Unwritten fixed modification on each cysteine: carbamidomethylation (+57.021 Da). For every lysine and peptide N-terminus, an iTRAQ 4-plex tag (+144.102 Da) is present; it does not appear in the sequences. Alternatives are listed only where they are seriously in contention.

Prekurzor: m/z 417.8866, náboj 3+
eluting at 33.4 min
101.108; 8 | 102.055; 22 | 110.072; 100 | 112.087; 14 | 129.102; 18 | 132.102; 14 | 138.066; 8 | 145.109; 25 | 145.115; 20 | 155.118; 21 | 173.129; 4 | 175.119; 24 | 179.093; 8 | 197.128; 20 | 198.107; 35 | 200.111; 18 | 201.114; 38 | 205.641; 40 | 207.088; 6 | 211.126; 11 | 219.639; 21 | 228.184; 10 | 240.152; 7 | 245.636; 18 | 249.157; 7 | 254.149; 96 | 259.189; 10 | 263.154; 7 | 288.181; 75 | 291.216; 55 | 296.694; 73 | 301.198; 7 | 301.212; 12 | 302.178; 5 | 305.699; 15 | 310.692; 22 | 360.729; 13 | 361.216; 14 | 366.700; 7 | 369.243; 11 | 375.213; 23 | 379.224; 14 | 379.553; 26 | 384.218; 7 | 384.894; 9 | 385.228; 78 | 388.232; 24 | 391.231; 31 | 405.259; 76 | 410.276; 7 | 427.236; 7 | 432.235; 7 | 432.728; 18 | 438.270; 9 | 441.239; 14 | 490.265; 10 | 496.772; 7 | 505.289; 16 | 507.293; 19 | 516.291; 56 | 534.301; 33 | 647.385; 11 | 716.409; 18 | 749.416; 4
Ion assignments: 291.22 y1 +K; 405.26 y2 +N; 534.30 y3 +E; 647.39 y4 +L; 301.21 b1 +R; 438.27 b2 +H; 219.64 b2++; 388.23 y2-NH3; 516.29 y3-H2O; 716.41 y5-H3PO4; 427.24 y6-H3PO4++; 211.13 b2-NH3++; 507.29 b3-H3PO4; 254.15 b3-H3PO4++; 310.69 b4-H3PO4++; 749.42 b5-H3PO4; 375.21 b5-H3PO4++; 432.24 b6-H3PO4++; 410.28 a2; 385.23 p-H3PO4+++; 102.06 imm. E; 110.07 imm. H; 112.09 imm. R-NH3; 145.11 tag ion
Assignment: RHS[Phospho]LENK - 99%
Formula: C44[13C]6H87N16[15N]2O17P | Calculated mass: 1250.6376 Da | Matched intensity: 51% | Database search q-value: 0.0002 | Protein match: Citron Rho-interacting kinase (Cit, P49025) | Location: 696-702

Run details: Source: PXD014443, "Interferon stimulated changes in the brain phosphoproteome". The biological source of the sample is Mus musculus. Sample conditions: material: primary astrocytes; extract: singly phosphorylated peptides; fraction: 2. The digest was prepared with trypsin. Measured on Q Exactive.